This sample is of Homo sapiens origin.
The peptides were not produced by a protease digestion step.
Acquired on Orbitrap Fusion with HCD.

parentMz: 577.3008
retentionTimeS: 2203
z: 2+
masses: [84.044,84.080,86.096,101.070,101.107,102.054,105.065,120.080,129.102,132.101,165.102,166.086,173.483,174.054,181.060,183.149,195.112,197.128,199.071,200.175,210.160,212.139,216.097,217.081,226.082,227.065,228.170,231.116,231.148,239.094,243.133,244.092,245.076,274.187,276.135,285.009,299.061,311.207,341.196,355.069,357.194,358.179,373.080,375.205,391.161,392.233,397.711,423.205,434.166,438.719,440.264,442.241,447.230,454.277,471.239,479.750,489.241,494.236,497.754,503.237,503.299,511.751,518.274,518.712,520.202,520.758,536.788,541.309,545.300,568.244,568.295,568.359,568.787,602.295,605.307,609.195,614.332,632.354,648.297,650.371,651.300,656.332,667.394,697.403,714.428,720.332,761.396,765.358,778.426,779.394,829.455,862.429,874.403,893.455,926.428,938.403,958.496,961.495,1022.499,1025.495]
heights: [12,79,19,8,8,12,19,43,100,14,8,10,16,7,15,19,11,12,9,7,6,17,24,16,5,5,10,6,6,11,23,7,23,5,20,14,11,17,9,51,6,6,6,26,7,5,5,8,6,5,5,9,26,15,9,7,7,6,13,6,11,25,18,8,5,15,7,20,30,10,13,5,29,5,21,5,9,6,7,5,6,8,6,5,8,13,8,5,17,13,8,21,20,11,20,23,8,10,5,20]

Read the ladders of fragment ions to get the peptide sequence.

Precursor record: m/z 577.3008 | charge 2+ | neutral mass 1152.587 Da.

For the y series, read from the C-terminus and start from water plus a proton (19.018):
y1 132.101: +113.083 = L/I
y(n) 651.300: +519.199 = residues left unassigned
y(n) 779.394: +128.094 = K
y(n) 926.428: +147.034 = M(+15.99)
y(n) 1025.495: +99.067 = V
The gap from the last y ion to the whole peptide (MH+) is 128.10, which corresponds to K

The b series goes from the N-terminus, and its starting value is a proton (1.007):
b2 228.170: +227.163 = a gap that fits K + V (order open)
b3 375.205: +147.035 = M(+15.99)
b4 503.299: +128.094 = K
b5 650.371: +147.072 = F
b6 778.426: +128.055 = Q
b7 893.455: +115.029 = D
b8 1022.499: +129.044 = E
What remains between the final b ion and the whole peptide (MH+, less water)? 113.08 = L/I

The matched sequence, KVM[+15.9949]KFQDEL, has a theoretical mass of 1152.585 Da. These steps cannot tell L from I.

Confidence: very high
Assignments: 84.044 -> immonium E-H2O; 84.080 -> immonium K-NH3; 86.096 -> immonium L/I; 101.070 -> immonium Q; 101.107 -> a1; 102.054 -> immonium E; 120.080 -> immonium F; 132.101 -> y1; 200.175 -> a2; 210.160 -> b2-H2O; 228.170 -> b2; 243.133 -> y2-H2O; 311.207 -> b3-CH4SO; 357.194 -> b3-H2O; 358.179 -> b3-NH3; 375.205 -> b3; 391.161 -> FQD internal; 423.205 -> M[+15.9949]KF internal; 438.719 -> b7-NH3²⁺; 447.230 -> b7²⁺; 503.237 -> b8-NH3²⁺; 503.299 -> b4; 511.751 -> b8²⁺; 520.202 -> FQDE internal; 545.300 -> precursor-CH4SO²⁺; 568.295 -> precursor-H2O²⁺; 568.787 -> precursor-NH3²⁺; 632.354 -> b5-H2O; 650.371 -> b5; 651.300 -> y5; 714.428 -> b6-CH4SO; 761.396 -> b6-NH3; 778.426 -> b6; 779.394 -> y6; 829.455 -> b7-CH4SO; 862.429 -> y7-CH4SO; 893.455 -> b7; 926.428 -> y7; 958.496 -> b8-CH4SO; 961.495 -> y8-CH4SO; 1022.499 -> b8; 1025.495 -> y8